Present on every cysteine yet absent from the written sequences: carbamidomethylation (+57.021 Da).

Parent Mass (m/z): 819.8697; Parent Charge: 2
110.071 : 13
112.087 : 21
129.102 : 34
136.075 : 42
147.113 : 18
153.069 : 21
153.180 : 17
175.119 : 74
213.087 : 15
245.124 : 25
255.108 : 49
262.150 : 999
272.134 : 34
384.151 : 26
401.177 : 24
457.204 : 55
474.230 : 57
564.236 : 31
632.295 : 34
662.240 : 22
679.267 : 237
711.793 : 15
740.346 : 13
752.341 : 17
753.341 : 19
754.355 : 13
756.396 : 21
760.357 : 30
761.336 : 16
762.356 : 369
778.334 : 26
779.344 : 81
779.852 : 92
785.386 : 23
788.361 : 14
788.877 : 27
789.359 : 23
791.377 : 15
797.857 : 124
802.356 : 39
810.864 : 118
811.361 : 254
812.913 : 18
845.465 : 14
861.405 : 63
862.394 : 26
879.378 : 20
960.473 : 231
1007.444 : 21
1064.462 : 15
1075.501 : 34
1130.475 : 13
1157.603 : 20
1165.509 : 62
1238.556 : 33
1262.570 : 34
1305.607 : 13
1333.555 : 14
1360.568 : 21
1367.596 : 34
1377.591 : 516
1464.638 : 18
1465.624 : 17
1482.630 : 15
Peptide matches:
1. DREYDVTQGTPDSR: 99%
Modifications: none | Theoretical neutral mass: 1637.7281 Da | Precursor error: -2.0 ppm | Matched intensity: 81% | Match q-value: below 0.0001
Fragment ions: 262.150 [y2] | 1377.591 [b12] | 762.356 [y13^2+] | 811.361 [precursor-NH3^2+] | 679.267 [b5] | 960.473 [y9] | 810.864 [precursor-H2O^2+] | 175.119 [y1] | 861.405 [y8] | 1165.509 [b10] | 474.230 [y4] | 457.204 [y4-NH3] | 255.108 [b2-NH3] | 136.075 [immonium Y] | 632.295 [y6] | 1262.570 [b11] | 1075.501 [y10] | 272.134 [b2] | 1367.596 [y12] | 1238.556 [y11] | 564.236 [b4] | 760.357 [y7] | 778.334 [b6] | 384.151 [b3-NH3] | 245.124 [y2-NH3] | 401.177 [b3] | 662.240 [b5-NH3] | 112.087 [immonium R-NH3] | 1007.444 [b8] | 1360.568 [b12-NH3] | 879.378 [b7] | 213.087 [int PD] | 1064.462 [b9]

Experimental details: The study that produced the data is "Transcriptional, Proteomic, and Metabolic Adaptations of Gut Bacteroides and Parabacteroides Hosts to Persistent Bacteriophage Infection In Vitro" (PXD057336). Proteins were digested with trypsin. Fragment spectra were generated by HCD and measured on Orbitrap Exploris 480.